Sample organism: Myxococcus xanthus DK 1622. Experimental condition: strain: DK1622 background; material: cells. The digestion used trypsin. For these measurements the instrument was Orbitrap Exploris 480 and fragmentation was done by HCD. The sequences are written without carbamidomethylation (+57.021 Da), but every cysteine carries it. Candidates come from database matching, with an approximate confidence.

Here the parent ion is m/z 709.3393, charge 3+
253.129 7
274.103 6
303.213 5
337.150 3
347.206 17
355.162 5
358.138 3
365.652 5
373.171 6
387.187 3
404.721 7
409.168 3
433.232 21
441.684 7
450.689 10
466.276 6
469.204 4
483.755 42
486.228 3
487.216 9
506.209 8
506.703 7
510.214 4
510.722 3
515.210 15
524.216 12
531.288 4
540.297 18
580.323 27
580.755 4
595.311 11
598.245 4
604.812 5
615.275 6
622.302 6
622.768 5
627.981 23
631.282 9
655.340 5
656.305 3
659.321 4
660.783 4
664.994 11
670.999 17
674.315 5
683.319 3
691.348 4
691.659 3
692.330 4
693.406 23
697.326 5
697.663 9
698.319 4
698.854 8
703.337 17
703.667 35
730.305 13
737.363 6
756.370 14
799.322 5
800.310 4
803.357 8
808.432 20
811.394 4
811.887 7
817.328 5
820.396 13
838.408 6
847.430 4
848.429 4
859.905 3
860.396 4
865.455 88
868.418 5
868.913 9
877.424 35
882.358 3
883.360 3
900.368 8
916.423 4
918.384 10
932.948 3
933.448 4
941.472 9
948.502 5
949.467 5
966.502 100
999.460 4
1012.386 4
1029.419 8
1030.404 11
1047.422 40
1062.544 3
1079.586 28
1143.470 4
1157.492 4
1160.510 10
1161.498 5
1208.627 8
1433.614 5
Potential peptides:
1. DEKNQDSTELTGDINYRK | high
PTMs: none
Theoretical neutral mass: 2124.9924 Da
Error: +1.7 ppm
Bonds covered: 16 of 17
Taxon: Myxococcus xanthus
Precursor neutral mass: 2124.996 Da
Interpreted peaks: 966.50 y8, 865.46 y7, 483.76 y8++, 1047.42 b9, 877.42 y15++, 703.67 precursor-NH3+++, 1079.59 y9, 580.32 y4, 627.98 y16+++, 693.41 y5, 433.23 y7++, 808.43 y6, 540.30 y9++, 671.00 y17+++, 703.34 precursor-H2O+++, 347.21 y5++, 515.21 b9-H2O++, 756.37 y13++, 730.31 b6, 820.40 y14++, 524.22 b9++, 1030.40 b9-NH3, 1160.51 b10, 918.38 b8, 450.69 b8-H2O++, 487.22 b4, 868.91 y15-NH3++, 631.28 b11++, 941.47 y16++, 900.37 b8-H2O, 698.85 y12++, 1208.63 y10, 1029.42 b9-H2O, 811.89 y14-NH3++, 404.72 y6++, 466.28 y3, 615.28 b5, 274.10 internal-TGD, 373.17 b3, 948.50 y8-H2O, 604.81 y10++, 622.77 b11-NH3++, 1433.61 b13, 655.34 y11++, 817.33 b7, 949.47 y8-NH3, 365.65 b6++, 355.16 b3-H2O, 868.42 y15-H2O++, 303.21 y2, 799.32 b7-H2O, 580.76 b10++, 811.39 y14-H2O++, 1143.47 b10-NH3, 933.45 y16-NH3++ iso1, 848.43 y7-NH3, 469.20 b4-H2O, 800.31 b7-NH3, 598.25 b5-NH3, 847.43 y7-H2O, 531.29 y9-H2O++, 1062.54 y9-NH3, 409.17 b7++, 486.23 internal-KNQD, 358.14 internal-NQD, 932.95 y16-NH3++, 387.19 internal-LTGD